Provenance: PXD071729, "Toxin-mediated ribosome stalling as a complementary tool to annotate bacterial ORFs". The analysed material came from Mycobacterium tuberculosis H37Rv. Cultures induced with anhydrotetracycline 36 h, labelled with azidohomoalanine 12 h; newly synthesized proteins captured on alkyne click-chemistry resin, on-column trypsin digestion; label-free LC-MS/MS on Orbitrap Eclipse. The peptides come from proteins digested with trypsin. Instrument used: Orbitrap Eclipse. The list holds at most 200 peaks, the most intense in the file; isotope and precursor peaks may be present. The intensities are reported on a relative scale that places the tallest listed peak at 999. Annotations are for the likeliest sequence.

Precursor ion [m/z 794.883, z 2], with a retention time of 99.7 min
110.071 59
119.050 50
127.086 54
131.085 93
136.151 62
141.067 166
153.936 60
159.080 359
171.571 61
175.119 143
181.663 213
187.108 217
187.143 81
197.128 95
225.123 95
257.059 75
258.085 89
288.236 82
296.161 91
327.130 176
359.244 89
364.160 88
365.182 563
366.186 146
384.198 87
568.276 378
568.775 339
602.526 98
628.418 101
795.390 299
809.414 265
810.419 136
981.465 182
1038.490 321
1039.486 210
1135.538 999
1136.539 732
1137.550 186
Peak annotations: {"175.119": "y(1) +R", "359.244": "y(3) +AL", "809.414": "y(7)", "981.465": "y(9) +GD", "1038.490": "y(10) +G", "1135.538": "y(11) +P", "568.276": "y(11)++", "225.123": "b(2) +[Gln->pyro-Glu]-QL", "296.161": "b(3) +A", "365.182": "b(4)-H2O", "197.128": "a(2)", "327.130": "internal PGGD", "366.186": "b(4)-H2O iso1", "568.775": "y(11)++ iso1", "810.419": "y(7) iso1", "1039.486": "y(10) iso1", "1136.539": "y(11) iso1", "1137.550": "y(11) iso2"}
Sequence: [Gln->pyro-Glu]-QLASAPGGDSYAEALR (confidence 0.99)
Mods: cyclisation to pyroglutamate on the N-terminus
Theoretical neutral mass: 1587.7529 Da
Matched intensity: 68%
Backbone bonds with an ion: 8 of 15
Precursor neutral mass: 1587.751 Da